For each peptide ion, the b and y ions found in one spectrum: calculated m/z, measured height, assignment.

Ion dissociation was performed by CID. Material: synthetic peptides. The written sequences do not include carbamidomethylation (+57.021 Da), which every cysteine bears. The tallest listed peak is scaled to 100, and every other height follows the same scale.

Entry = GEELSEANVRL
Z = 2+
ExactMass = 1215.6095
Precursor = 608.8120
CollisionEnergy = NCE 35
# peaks
m/z=187.071, i=7, label=b2
m/z=288.203, i=40, label=y2
m/z=316.114, i=14, label=b3
m/z=351.201, i=1, label=y6^2
m/z=387.271, i=15, label=y3
m/z=394.717, i=1, label=y7^2
m/z=429.198, i=18, label=b4
m/z=451.259, i=1, label=y8^2
m/z=501.314, i=31, label=y4
m/z=515.780, i=34, label=y9^2
m/z=516.230, i=34, label=b5
m/z=543.265, i=100, label=b10^2
m/z=572.352, i=39, label=y5
m/z=580.301, i=1, label=y10^2
m/z=645.273, i=14, label=b6
m/z=701.394, i=28, label=y6
m/z=716.310, i=15, label=b7
m/z=788.426, i=58, label=y7
m/z=830.353, i=7, label=b8
m/z=901.510, i=14, label=y8
m/z=929.421, i=26, label=b9
m/z=1030.553, i=4, label=y9
m/z=1085.522, i=3, label=b10

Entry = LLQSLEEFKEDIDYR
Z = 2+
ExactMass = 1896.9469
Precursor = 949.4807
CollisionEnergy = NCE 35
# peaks
m/z=338.182, i=100, label=y2
m/z=355.234, i=14, label=b3
m/z=442.266, i=4, label=b4
m/z=453.209, i=12, label=y3
m/z=469.733, i=7, label=y7^2
m/z=543.267, i=7, label=y8^2
m/z=544.803, i=6, label=b9^2
m/z=555.350, i=7, label=b5
m/z=566.293, i=64, label=y4
m/z=609.324, i=2, label=b10^2
m/z=672.309, i=7, label=y10^2
m/z=681.320, i=38, label=y5
m/z=684.393, i=16, label=b6
m/z=723.380, i=6, label=b12^2
m/z=728.851, i=5, label=y11^2
m/z=772.367, i=33, label=y12^2
m/z=780.893, i=4, label=b13^2
m/z=810.363, i=71, label=y6
m/z=813.435, i=14, label=b7
m/z=836.397, i=45, label=y13^2
m/z=862.425, i=8, label=b14^2
m/z=892.939, i=34, label=y14^2
m/z=938.458, i=44, label=y7
m/z=960.504, i=10, label=b8
m/z=1085.526, i=74, label=y8
m/z=1088.599, i=7, label=b9
m/z=1214.569, i=60, label=y9
m/z=1217.641, i=19, label=b10
m/z=1332.668, i=57, label=b11
m/z=1343.611, i=73, label=y10
m/z=1445.752, i=16, label=b12
m/z=1456.695, i=17, label=y11
m/z=1543.728, i=65, label=y12
m/z=1560.779, i=98, label=b13
m/z=1671.786, i=4, label=y13
m/z=1723.843, i=6, label=b14

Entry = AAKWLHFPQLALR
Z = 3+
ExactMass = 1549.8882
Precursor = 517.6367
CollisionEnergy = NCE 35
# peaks
m/z=175.119, i=1, label=y1
m/z=180.124, i=1, label=y3^2
m/z=229.132, i=1, label=b4^2
m/z=271.176, i=3, label=b3
m/z=288.203, i=2, label=y2
m/z=300.695, i=1, label=y5^2
m/z=349.221, i=84, label=y6^2
m/z=354.203, i=33, label=b6^2
m/z=359.240, i=6, label=y3
m/z=422.756, i=38, label=y7^2
m/z=427.737, i=53, label=b7^2
m/z=457.256, i=6, label=b4
m/z=472.324, i=20, label=y4
m/z=476.264, i=2, label=b8^2
m/z=491.285, i=24, label=y8^2
m/z=540.293, i=5, label=b9^2
m/z=547.827, i=14, label=y9^2
m/z=570.340, i=5, label=b5
m/z=596.835, i=2, label=b10^2
m/z=600.383, i=9, label=y5
m/z=632.353, i=6, label=b11^2
m/z=640.867, i=55, label=y10^2
m/z=697.436, i=100, label=y6
m/z=704.914, i=14, label=y11^2
m/z=707.399, i=30, label=b6
m/z=740.433, i=4, label=y12^2
m/z=844.504, i=12, label=y7
m/z=854.467, i=29, label=b7
m/z=981.563, i=2, label=y8
m/z=1094.647, i=1, label=y9
m/z=1263.700, i=1, label=b11

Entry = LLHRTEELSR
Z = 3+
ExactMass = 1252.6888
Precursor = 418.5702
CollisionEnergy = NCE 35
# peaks
m/z=175.119, i=1, label=y1
m/z=188.121, i=1, label=y3^2
m/z=227.175, i=4, label=b2
m/z=252.642, i=1, label=y4^2
m/z=260.671, i=1, label=b4^2
m/z=262.151, i=1, label=y2
m/z=311.195, i=1, label=b5^2
m/z=364.234, i=1, label=b3
m/z=367.688, i=1, label=y6^2
m/z=375.235, i=4, label=y3
m/z=375.716, i=4, label=b6^2
m/z=440.238, i=1, label=b7^2
m/z=445.738, i=7, label=y7^2
m/z=496.780, i=1, label=b8^2
m/z=504.278, i=2, label=y4
m/z=514.268, i=100, label=y8^2
m/z=520.335, i=4, label=b4
m/z=540.296, i=1, label=b9^2
m/z=570.810, i=8, label=y9^2
m/z=621.383, i=1, label=b5
m/z=633.320, i=1, label=y5
m/z=734.368, i=1, label=y6
m/z=750.426, i=1, label=b6
m/z=879.468, i=1, label=b7
m/z=992.552, i=1, label=b8